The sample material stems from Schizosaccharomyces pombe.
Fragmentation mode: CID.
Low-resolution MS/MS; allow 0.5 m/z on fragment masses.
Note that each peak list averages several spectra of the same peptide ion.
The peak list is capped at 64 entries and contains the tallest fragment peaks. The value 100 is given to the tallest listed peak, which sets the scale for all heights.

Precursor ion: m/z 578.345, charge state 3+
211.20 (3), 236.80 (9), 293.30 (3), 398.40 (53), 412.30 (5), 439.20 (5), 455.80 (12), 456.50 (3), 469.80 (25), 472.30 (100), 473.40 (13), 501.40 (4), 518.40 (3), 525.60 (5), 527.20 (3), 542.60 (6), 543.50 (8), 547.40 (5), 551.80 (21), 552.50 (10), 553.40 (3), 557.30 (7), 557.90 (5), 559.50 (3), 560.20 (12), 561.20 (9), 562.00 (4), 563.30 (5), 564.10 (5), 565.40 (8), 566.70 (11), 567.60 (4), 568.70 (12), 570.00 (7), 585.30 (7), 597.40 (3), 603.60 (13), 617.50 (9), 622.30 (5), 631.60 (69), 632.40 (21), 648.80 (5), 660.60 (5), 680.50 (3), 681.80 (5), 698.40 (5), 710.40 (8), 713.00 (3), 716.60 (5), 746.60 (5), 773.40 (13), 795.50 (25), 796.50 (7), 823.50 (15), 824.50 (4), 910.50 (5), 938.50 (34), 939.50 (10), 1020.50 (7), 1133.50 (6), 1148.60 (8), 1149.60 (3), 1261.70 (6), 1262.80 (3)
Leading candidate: LKEPELLDPLIPTVR, very high, 99%
Modified residues: none; Calculated mass: 1732.0135 Da; Order not fixed by the main ion series: L1-K2, P4-E5, P12-R15
Explained peaks: 472.30 (y(4)), 236.80 (y(4)^2), 585.30 (y(5)), 293.30 (y(5)^2), 698.40 (y(6)), 795.50 (y(7)), 398.40 (y(7)^2), 910.50 (y(8)), 455.80 (y(8)^2), 568.70 (y(10)^2), 681.80 (y(12)^2), 746.60 (y(13)^2), 597.40 (b(5)), 710.40 (b(6)), 823.50 (b(7)), 412.30 (b(7)^2), 938.50 (b(8)), 469.80 (b(8)^2), 518.40 (b(9)^2), 1148.60 (b(10)), 1261.70 (b(11)), 631.60 (b(11)^2), 473.40 (y(4)+i), 796.50 (y(7)+i), 824.50 (b(7)+i), 939.50 (b(8)+i), 1149.60 (b(10)+i), 1262.80 (b(11)+i)